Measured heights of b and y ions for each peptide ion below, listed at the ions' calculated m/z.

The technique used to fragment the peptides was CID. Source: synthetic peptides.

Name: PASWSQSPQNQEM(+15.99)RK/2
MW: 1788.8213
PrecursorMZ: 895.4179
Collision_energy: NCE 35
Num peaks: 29
303.214 36 y2
442.208 84 b4
450.249 96 y3
523.756 24 y8++
529.241 48 b5
567.272 24 y9++
579.292 108 y4
631.301 12 y10++
657.299 96 b6
674.817 120 y11++
707.350 108 y5
744.331 156 b7
767.857 349 y12++
811.373 698 y13++
821.393 205 y6
822.365 373 b14++
841.384 60 b8
846.892 169 y14++
949.452 36 y7
969.442 48 b9
1046.505 999 y8
1083.485 84 b10
1133.537 722 y9
1211.544 36 b11
1261.595 169 y10
1340.587 120 b12
1348.627 253 y11
1487.622 12 b13
1534.707 12 y12

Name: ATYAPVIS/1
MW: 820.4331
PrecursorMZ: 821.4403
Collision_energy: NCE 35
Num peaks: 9
318.202 20 y3
336.155 10 b3
407.193 70 b4
415.255 569 y4
486.292 90 y5
504.245 20 b5
603.314 280 b6
649.356 60 y6
716.398 999 b7

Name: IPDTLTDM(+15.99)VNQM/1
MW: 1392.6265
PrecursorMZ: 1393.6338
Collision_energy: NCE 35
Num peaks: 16
427.219 30 b4
491.228 10 y4
540.303 60 b5
638.264 60 y5
641.350 110 b6
753.291 60 y6
756.377 569 b7
854.338 160 y7
903.413 210 b8
967.422 150 y8
1002.481 639 b9
1068.470 160 y9
1116.524 500 b10
1183.497 70 y10
1244.583 999 b11
1280.550 320 y11

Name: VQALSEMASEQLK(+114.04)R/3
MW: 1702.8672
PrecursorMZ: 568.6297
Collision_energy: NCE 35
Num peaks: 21
175.119 10 y1
228.134 90 b2
299.171 40 b3
412.255 10 b4
417.257 50 y2
437.741 20 y6++
473.259 20 y7++
530.341 60 y3
538.779 20 y8++
603.301 20 y9++
628.330 10 b6
646.817 110 y10++
658.399 30 y4
703.359 160 y11++
738.877 999 y12++
759.371 60 b7
765.385 10 b13++
787.442 10 y5
802.907 60 y13++
874.474 30 y6
945.511 10 y7

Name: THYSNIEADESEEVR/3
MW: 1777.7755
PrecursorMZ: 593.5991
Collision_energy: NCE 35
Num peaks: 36
175.119 90 y1
239.114 50 b2
245.108 40 b4++
266.640 10 y4++
274.187 170 y2
310.156 40 y5++
358.672 90 b6++
374.677 30 y6++
402.177 30 b3
403.230 250 y3
423.193 500 b7++
432.191 140 y7++
458.712 599 b8++
467.709 310 y8++
489.209 20 b4
516.225 340 b9++
532.273 569 y4
580.746 999 b10++
603.252 110 b5
619.305 719 y5
624.262 400 b11++
645.794 20 y11++
689.310 260 y12++
716.336 370 b6
748.347 290 y6
753.305 440 b13++
770.842 30 y13++
802.839 879 b14++
839.371 20 y14++
845.379 490 b7
863.374 350 y7
916.416 270 b8
934.411 360 y8
1031.443 40 b9
1063.454 70 y9
1160.485 20 b10

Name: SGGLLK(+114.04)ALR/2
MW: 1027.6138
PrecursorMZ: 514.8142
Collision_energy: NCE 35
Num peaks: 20
175.119 210 y1
202.082 120 b3
288.203 220 y2
301.193 20 y4++
315.166 200 b4
357.735 180 y5++
359.240 519 y3
371.216 10 b7++
414.277 160 y6++
427.758 80 b8++
428.250 250 b5
442.787 270 y7++
471.298 210 y8++
601.378 999 y4
670.388 290 b6
714.462 679 y5
741.425 120 b7
827.546 30 y6
854.509 280 b8
884.568 20 y7

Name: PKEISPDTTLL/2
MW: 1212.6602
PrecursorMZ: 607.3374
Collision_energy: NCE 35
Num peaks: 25
226.155 80 b2
245.186 120 y2
278.160 20 b5++
326.687 20 b6++
346.234 30 y3
355.198 80 b3
384.200 30 b7++
434.724 30 b8++
447.281 80 y4
468.282 480 b4
485.248 410 b9++
541.790 869 b10++
555.314 999 b5
558.811 90 y10++
562.308 100 y5
652.366 70 b6
659.361 559 y6
746.393 460 y7
767.393 270 b7
859.477 30 y8
868.441 140 b8
969.489 470 b9
988.520 50 y9
1082.573 170 b10
1116.615 10 y10

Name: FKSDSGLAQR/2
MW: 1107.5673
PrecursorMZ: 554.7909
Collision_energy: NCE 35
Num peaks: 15
276.171 220 b2
303.178 20 y2
363.203 40 b3
374.215 70 y3
478.230 120 b4
481.257 120 y9++
487.299 20 y4
544.320 70 y5
565.262 10 b5
631.352 220 y6
735.367 40 b7
746.379 130 y7
806.404 20 b8
833.411 999 y8
934.463 20 b9

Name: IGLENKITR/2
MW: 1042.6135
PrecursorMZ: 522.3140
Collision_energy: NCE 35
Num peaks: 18
171.113 20 b2
175.119 40 y1
276.167 60 y2
284.197 20 b3
316.198 30 y5++
380.719 30 y6++
389.251 110 y3
413.239 20 b4
437.261 220 y7++
465.772 999 y8++
517.346 20 y4
631.389 200 y5
655.377 20 b6
760.431 140 y6
768.461 20 b7
869.509 20 b8
873.515 30 y7
930.537 70 y8

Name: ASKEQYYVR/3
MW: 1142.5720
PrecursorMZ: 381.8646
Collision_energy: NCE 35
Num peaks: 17
159.076 60 b2
175.119 30 y1
219.129 60 y3++
272.640 50 b5++
274.187 220 y2
300.661 100 y4++
354.172 120 b6++
364.690 20 y5++
416.214 10 b4
435.703 50 b7++
437.251 420 y3
485.237 90 b8++
493.259 679 y7++
536.775 999 y8++
544.273 70 b5
600.314 90 y4
707.336 40 b6

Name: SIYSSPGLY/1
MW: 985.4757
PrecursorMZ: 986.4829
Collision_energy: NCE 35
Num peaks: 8
295.165 20 y2
449.239 999 y4
536.271 120 y5
538.251 20 b5
623.304 70 y6
692.325 30 b7
786.367 150 y7
805.409 519 b8

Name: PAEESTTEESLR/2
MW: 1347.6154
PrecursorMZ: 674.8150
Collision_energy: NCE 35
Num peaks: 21
288.203 40 y2
298.140 240 b3
375.235 180 y3
427.182 380 b4
504.278 340 y4
514.214 150 b5
590.770 20 y10++
615.262 80 b6
626.289 40 y11++
633.320 340 y5
716.310 50 b7
734.368 549 y6
835.416 619 y7
845.352 70 b8
922.448 999 y8
974.395 90 b9
1051.490 569 y9
1061.427 20 b10
1174.511 20 b11
1180.533 719 y10
1251.570 200 y11